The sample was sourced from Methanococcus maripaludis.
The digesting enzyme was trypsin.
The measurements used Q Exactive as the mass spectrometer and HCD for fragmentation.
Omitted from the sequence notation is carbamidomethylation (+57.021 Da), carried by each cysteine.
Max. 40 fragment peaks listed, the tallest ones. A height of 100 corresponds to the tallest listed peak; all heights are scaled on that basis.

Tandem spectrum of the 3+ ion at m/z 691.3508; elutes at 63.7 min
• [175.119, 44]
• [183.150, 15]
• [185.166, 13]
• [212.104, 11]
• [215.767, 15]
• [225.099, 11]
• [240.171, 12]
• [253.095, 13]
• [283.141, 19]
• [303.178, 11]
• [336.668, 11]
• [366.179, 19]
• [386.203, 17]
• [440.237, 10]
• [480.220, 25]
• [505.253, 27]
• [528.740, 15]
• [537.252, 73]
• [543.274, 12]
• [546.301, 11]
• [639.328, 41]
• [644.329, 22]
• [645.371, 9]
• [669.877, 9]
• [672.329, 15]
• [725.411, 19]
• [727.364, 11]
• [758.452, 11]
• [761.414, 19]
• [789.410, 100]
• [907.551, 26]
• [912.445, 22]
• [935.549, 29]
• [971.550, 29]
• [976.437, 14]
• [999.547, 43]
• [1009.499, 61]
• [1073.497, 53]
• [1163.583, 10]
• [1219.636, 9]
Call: RVM(ox)WTVPLPGQM(ox)GFHQR, 90%
Formula: C92H142N28O23S2; Monoisotopic mass: 2071.0244 Da; Intensity explained: 72%; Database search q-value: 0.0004; Neutral mass: 2071.031 Da; Order not fixed by the main ion series: R1-V6, P7-L8, G10-M12, G13-F14
Interpreted peaks:
• [175.119, 44] = y1
• [183.150, 15] = ?
• [185.166, 13] = ?
• [212.104, 11] = ?
• [215.767, 15] = ?
• [225.099, 11] = ?
• [240.171, 12] = ?
• [253.095, 13] = ?
• [283.141, 19] = internal PGQ
• [303.178, 11] = y2
• [336.668, 11] = b5-18^2+
• [366.179, 19] = ?
• [386.203, 17] = b6-18^2+
• [440.237, 10] = y3
• [480.220, 25] = ?
• [505.253, 27] = y9-64^2+
• [528.740, 15] = y9-17^2+
• [537.252, 73] = y9^2+
• [543.274, 12] = ?
• [546.301, 11] = ?
• [639.328, 41] = ?
• [644.329, 22] = y5
• [645.371, 9] = ?
• [669.877, 9] = ?
• [672.329, 15] = b5-18
• [725.411, 19] = b6-64
• [727.364, 11] = y6-64
• [758.452, 11] = ?
• [761.414, 19] = a6
• [789.410, 100] = b6
• [907.551, 26] = ?
• [912.445, 22] = y8-64
• [935.549, 29] = b8-64
• [971.550, 29] = a8
• [976.437, 14] = y8
• [999.547, 43] = b8
• [1009.499, 61] = y9-64
• [1073.497, 53] = y9
• [1163.583, 10] = ?
• [1219.636, 9] = y11-64